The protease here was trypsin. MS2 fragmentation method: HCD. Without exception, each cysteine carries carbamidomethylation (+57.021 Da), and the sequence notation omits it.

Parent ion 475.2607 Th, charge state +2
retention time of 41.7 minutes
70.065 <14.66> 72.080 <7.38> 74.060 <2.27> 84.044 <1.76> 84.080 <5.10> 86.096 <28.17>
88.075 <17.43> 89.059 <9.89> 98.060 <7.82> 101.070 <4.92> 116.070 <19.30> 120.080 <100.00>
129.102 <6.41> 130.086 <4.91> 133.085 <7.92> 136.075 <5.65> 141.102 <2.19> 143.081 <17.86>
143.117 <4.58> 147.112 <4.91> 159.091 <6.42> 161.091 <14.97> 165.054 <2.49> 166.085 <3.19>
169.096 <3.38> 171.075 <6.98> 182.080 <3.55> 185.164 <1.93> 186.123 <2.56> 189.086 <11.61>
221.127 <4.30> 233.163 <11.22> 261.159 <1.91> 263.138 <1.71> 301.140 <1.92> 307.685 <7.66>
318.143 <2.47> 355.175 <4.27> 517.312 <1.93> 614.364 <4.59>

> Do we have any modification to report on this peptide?
No reportable modification.

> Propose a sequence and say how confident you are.
STFPAWLK (prob. 95%)

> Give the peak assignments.
y1: 147.112
y4: 517.312
y5: 614.364
y5²⁺: 307.685
b2: 189.086
y1-H2O: 129.102
y1-NH3: 130.086
b2-H2O: 171.075
b3-H2O: 318.143
a2: 161.091
int PA-CO: 141.102
int PA: 169.096
int PAW: 355.175
immonium P: 70.065
immonium T: 74.060
immonium K-NH3: 84.080
immonium L/I: 86.096
immonium F: 120.080
immonium W: 159.091

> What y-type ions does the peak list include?
y1, y4 and y5.

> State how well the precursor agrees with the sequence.
The expected m/z is 475.2607, making the error -0.1 ppm.

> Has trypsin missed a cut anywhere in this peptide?
Missed cleavages: none.

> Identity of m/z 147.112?
The peak at m/z 147.112 is the ion y1, which here means the last residue (K), charge 1+.